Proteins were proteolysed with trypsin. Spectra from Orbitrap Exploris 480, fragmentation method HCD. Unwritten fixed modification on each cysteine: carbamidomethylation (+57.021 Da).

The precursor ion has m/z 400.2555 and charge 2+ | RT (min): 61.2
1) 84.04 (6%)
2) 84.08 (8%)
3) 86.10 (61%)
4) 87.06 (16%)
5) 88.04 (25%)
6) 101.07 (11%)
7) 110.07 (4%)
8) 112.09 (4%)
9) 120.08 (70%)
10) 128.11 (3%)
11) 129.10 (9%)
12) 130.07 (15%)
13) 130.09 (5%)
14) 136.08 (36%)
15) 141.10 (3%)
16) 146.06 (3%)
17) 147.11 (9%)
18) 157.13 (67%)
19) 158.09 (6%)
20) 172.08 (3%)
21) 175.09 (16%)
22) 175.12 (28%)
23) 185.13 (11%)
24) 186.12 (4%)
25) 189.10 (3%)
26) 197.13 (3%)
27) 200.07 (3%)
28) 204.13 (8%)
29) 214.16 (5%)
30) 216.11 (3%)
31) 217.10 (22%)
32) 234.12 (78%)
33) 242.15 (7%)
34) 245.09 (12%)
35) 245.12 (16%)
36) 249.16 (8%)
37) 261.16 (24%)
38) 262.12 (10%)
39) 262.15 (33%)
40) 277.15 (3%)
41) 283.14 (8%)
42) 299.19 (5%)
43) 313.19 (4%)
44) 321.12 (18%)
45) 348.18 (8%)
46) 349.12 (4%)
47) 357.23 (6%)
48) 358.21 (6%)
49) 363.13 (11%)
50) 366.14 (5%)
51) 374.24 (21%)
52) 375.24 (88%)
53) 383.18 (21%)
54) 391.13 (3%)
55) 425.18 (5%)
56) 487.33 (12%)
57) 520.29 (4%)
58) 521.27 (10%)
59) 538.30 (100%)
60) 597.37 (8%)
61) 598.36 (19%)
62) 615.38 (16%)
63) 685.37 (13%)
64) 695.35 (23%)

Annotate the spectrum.
84.04	Q-NH3 immonium
84.08	K-NH3 immonium
86.10	L/I immonium
101.07	Q immonium
129.10	y1-H2O
130.09	y1-NH3
147.11	y1
157.13	a2
185.13	b2
186.12	y2-H2O
204.13	y2
261.16	y3
313.19	b3
374.24	y4
487.33	y5
598.36	y6-NH3
615.38	y6

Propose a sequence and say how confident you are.
AIQILGGK - 99%

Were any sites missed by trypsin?
It has none.

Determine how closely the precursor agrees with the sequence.
Error +0.1 ppm vs. calculated m/z 400.2554.

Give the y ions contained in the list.
y1, y2, y3, y4, y5 and y6.